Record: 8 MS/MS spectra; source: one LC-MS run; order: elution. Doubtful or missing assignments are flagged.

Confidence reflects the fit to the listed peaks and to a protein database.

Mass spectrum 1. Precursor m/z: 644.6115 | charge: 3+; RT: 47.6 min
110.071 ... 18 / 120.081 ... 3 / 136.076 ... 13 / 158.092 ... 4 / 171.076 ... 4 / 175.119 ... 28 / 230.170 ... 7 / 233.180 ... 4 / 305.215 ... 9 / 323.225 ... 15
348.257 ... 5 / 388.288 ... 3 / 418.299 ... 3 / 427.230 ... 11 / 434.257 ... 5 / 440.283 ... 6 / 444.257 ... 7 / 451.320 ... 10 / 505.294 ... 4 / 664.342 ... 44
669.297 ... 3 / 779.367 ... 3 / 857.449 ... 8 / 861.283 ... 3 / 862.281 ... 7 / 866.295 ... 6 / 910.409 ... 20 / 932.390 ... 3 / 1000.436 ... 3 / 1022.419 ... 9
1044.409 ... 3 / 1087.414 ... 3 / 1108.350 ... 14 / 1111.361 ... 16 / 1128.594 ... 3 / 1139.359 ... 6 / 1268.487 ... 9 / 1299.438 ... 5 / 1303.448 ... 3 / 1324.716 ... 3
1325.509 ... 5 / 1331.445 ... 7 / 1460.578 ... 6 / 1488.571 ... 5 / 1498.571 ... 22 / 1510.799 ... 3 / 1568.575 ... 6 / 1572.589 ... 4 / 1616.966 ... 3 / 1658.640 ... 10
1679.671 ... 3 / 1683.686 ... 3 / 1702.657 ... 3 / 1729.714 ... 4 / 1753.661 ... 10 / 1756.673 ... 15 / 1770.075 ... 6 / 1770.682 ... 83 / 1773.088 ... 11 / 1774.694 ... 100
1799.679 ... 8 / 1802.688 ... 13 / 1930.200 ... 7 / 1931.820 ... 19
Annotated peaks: 175.119 -> y1 +R | 444.257 -> y4 +P[+15.9949]GV | 664.342 -> y6 +GY | 779.367 -> y7 +D | 910.409 -> y8 +M | 1498.571 -> y13 | 434.257 -> b1 +[+304.2071]-E | 505.294 -> b2 +A | 1022.419 -> b6 | 1268.487 -> b8 +MD | 1325.509 -> b9 +G | 1488.571 -> b10 +Y | 1658.640 -> b12 +P[+15.9949]G | 158.092 -> y1-NH3 | 427.230 -> y4-NH3 | 1087.414 -> y10-NH3 | 1460.578 -> a10 | 1931.820 -> p | 136.076 -> Imm-Y | 305.215 -> tag ion
Peptide: [+304.2071]-EAC[+57.0215]YGDMDGYP[+15.9949]GVR and a sodium ion in place of a proton (+21.982 Da), position not fixed by the fragments
Reliability: 40%

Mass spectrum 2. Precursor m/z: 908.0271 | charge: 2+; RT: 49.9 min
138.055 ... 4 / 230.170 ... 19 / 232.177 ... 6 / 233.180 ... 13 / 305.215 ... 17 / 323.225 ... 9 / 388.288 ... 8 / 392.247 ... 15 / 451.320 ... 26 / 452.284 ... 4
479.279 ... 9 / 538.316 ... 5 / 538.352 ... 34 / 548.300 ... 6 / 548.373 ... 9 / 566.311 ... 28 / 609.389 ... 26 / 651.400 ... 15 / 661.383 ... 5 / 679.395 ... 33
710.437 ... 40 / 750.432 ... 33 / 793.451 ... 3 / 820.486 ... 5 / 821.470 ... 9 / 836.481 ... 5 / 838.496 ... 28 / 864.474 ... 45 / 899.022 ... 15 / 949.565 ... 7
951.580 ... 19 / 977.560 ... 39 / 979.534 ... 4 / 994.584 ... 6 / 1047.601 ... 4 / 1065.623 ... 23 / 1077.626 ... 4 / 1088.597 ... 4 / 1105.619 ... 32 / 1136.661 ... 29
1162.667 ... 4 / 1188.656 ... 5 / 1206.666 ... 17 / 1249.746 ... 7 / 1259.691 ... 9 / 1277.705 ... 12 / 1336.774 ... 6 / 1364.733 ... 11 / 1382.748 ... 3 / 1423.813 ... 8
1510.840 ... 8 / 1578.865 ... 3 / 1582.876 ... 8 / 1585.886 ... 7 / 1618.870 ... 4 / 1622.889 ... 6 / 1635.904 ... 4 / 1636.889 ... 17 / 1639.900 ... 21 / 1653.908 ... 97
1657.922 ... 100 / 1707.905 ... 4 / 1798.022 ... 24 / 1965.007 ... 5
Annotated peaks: 451.320 -> y1 +K[+304.2071] | 538.352 -> y2 +S | 609.389 -> y3 +A | 710.437 -> y4 +T | 838.496 -> y5 +Q | 951.580 -> y6 +L | 1065.623 -> y7 +N | 1136.661 -> y8 +A | 1249.746 -> y9 +I | 1336.774 -> y10 +S | 1423.813 -> y11 +S | 392.247 -> b1 +[+304.2071]-S | 479.279 -> b2 +S | 566.311 -> b3 +S | 679.395 -> b4 +I | 750.432 -> b5 +A | 864.474 -> b6 +N | 977.560 -> b7 +L | 1105.619 -> b8 +Q | 1206.666 -> b9 +T | 1277.705 -> b10 +A | 1364.733 -> b11 +S | 820.486 -> y5-H2O | 821.470 -> y5-NH3 | 548.300 -> b3-H2O | 661.383 -> b4-H2O | 1088.597 -> b8-NH3 | 1188.656 -> b9-H2O | 1259.691 -> b10-H2O | 538.316 -> a3 | 651.400 -> a4 | 836.481 -> a6 | 949.565 -> a7 | 1077.626 -> a8 | 899.022 -> p-H2O^2 | 305.215 -> tag ion
Peptide: [+304.2071]-SSSIANLQTASK[+304.2071]
Reliability: 99%
Cleavages seen: 11 of 11 | Protein's organism: Rattus norvegicus | Cleavage: one end was not made by the enzyme | Order not fixed by the main ion series: none

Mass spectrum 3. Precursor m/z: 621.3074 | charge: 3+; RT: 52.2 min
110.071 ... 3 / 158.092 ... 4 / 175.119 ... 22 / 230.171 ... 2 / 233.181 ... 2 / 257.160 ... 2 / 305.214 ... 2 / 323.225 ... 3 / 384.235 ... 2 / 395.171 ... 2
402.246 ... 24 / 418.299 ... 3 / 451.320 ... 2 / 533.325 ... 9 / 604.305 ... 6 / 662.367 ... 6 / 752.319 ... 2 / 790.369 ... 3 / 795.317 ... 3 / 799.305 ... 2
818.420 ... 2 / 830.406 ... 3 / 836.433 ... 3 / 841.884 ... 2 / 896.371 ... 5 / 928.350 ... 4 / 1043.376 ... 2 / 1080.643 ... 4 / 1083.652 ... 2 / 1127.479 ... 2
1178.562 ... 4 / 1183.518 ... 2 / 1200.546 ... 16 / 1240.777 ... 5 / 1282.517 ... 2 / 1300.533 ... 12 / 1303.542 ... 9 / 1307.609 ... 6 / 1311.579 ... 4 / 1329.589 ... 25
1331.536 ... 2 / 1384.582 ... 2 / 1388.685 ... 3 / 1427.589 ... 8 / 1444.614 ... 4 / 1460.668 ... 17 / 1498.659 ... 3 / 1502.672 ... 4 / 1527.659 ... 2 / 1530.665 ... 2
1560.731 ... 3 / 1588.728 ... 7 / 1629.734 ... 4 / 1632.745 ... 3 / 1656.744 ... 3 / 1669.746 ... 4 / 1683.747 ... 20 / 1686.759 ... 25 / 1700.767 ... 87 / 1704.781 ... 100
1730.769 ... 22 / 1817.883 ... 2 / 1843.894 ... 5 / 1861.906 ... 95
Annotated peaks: -
Peptide: unidentified

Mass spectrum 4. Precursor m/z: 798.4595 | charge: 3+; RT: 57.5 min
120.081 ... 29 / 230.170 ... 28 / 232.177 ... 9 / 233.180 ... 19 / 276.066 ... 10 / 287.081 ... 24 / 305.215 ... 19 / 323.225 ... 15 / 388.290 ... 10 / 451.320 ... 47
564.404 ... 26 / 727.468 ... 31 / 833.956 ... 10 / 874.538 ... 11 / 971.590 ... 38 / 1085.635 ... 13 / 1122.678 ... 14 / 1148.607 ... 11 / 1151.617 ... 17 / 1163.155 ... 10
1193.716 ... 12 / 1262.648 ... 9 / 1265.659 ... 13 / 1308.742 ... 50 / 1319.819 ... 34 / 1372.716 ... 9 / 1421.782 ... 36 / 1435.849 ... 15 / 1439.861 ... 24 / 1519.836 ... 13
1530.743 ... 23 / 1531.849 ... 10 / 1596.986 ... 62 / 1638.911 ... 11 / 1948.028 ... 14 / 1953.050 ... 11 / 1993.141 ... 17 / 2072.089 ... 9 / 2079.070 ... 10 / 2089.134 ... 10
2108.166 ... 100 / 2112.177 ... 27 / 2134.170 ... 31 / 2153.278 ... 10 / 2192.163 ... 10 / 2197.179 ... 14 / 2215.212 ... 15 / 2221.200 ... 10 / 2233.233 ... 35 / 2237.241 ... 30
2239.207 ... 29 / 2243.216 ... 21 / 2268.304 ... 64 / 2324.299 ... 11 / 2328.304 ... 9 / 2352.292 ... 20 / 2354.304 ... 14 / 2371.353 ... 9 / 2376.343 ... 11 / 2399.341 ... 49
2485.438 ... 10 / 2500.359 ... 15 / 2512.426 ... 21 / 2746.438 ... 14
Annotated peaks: 451.320 -> y1 +K[+304.2071] | 564.404 -> y2 +I | 727.468 -> y3 +Y | 874.538 -> y4 +F | 971.590 -> y5 +P | 1085.635 -> y6 +N | 1122.678 -> b4 | 1193.716 -> b5 +A | 1308.742 -> b6 +N[+0.9840] | 1519.836 -> b8 +NP | 833.956 -> b9^2 +F | 120.081 -> Imm-F | 305.215 -> tag ion
Peptide: [+304.2071]-K[+304.2071]QEQAN[+0.9840]NPFYIK[+304.2071]
Reliability: 98%
Cleavages seen: 8 of 11 | Protein's organism: Rattus norvegicus | Order not fixed by the main ion series: K1-Q4

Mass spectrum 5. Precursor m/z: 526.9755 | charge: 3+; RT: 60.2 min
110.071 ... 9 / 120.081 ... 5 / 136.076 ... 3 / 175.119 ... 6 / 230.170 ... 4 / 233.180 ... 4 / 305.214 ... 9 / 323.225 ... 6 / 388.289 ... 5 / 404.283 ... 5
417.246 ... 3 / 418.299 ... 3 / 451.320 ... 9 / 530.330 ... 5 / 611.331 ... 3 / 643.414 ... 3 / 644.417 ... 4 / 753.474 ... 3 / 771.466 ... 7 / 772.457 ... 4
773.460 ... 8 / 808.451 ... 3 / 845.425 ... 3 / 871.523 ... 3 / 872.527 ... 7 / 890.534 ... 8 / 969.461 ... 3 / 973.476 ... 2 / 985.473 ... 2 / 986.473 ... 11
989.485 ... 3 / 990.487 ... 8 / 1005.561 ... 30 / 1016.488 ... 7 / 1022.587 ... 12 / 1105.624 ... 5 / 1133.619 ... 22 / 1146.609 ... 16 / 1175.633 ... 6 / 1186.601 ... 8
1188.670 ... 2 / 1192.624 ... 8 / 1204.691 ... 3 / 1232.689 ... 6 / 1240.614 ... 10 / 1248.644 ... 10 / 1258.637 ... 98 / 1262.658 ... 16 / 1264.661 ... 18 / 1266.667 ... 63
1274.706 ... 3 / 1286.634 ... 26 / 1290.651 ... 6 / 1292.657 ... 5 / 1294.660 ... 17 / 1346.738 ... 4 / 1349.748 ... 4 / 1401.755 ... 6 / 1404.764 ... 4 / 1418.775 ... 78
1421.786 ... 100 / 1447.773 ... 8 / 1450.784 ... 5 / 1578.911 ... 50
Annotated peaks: -
Peptide: not identified

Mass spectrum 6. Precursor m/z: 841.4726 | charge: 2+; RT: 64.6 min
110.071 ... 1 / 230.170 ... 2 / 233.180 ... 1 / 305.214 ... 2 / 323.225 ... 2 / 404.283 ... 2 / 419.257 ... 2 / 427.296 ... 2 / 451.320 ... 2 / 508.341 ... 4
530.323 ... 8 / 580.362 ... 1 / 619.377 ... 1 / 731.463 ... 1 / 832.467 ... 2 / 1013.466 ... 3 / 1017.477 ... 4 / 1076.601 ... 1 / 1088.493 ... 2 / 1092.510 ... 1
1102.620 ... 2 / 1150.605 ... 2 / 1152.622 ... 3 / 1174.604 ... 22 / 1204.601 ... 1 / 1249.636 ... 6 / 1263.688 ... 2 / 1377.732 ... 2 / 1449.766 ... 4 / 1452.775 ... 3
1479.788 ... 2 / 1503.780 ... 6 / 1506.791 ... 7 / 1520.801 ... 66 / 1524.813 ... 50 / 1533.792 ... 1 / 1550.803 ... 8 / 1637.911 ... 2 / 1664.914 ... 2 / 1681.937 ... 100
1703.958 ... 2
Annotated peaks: 451.320 -> y1 +K[+304.2071] | 508.341 -> y2 +G | 1150.605 -> y8 | 1263.688 -> y9 +L | 419.257 -> b1 +[+304.2071]-N | 619.377 -> b3 +LS | 1174.604 -> b8 | 832.467 -> p-H2O^2 | 1681.937 -> p | 305.214 -> tag ion
Peptide: [+304.2071]-NLSTFAVDGK[+304.2071] + a sodium ion in place of a proton (+21.982 Da) (site open)
Reliability: 40%

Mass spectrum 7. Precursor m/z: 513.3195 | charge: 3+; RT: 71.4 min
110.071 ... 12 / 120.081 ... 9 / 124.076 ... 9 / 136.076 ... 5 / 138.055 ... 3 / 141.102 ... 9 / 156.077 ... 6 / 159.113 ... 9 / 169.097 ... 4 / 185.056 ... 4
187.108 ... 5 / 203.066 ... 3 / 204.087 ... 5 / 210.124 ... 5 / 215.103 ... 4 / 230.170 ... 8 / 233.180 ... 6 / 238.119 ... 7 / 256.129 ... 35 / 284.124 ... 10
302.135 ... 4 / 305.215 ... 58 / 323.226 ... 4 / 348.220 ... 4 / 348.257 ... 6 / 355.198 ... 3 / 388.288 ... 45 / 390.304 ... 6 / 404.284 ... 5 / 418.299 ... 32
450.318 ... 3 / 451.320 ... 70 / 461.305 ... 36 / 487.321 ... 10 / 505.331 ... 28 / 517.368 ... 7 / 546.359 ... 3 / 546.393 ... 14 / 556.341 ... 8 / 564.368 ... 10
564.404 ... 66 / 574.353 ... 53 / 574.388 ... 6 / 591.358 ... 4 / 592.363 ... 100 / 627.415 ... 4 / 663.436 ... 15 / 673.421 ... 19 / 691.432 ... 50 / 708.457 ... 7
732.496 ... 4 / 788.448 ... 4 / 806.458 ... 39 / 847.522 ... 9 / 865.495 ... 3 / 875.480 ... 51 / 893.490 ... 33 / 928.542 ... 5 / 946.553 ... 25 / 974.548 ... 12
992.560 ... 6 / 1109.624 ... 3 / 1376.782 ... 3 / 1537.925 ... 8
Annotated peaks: -
Peptide: none found

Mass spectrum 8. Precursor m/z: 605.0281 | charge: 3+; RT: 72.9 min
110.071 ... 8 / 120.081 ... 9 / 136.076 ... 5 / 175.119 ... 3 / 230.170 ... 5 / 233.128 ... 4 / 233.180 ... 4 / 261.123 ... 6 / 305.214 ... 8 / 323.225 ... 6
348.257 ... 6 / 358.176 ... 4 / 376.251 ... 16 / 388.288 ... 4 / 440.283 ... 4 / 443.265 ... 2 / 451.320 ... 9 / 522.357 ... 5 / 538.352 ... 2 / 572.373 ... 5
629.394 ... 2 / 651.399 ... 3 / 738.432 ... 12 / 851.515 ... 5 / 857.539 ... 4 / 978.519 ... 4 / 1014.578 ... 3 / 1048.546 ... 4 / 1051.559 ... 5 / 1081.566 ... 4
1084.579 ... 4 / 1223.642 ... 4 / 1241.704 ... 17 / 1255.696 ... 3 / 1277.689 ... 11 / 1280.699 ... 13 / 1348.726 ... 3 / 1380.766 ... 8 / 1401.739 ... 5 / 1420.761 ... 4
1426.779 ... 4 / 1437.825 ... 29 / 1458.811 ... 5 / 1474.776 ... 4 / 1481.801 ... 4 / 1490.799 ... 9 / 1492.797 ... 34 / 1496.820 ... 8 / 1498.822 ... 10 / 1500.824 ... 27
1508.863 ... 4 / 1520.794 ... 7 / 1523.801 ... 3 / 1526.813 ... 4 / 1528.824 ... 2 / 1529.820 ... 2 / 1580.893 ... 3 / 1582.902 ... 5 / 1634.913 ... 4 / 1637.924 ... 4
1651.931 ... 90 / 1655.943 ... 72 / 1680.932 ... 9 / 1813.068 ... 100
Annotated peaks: 451.320 -> y1 +K[+304.2071] | 538.352 -> y2 +S | 1241.704 -> y9 | 1437.825 -> y11 +PV | 376.251 -> b1 +[+304.2071]-A | 572.373 -> b3 +PV | 978.519 -> b7 | 348.257 -> a1 | 1813.068 -> p | 305.214 -> tag ion
Peptide: [+304.2071]-APVPASELLASK[+304.2071] with a sodium ion in place of a proton (+21.982 Da) (unlocalised)
Reliability: 40%

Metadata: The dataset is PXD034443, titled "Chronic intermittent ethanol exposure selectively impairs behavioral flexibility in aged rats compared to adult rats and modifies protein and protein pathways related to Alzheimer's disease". The sample originates from Rattus norvegicus. The sample: material: hippocampus; time: aged (70 weeks old at start); tmt mix: ethanol gavage and water gavage rats; fraction: 9. The enzyme used for digestion was trypsin. Source instrument: Q Exactive HF.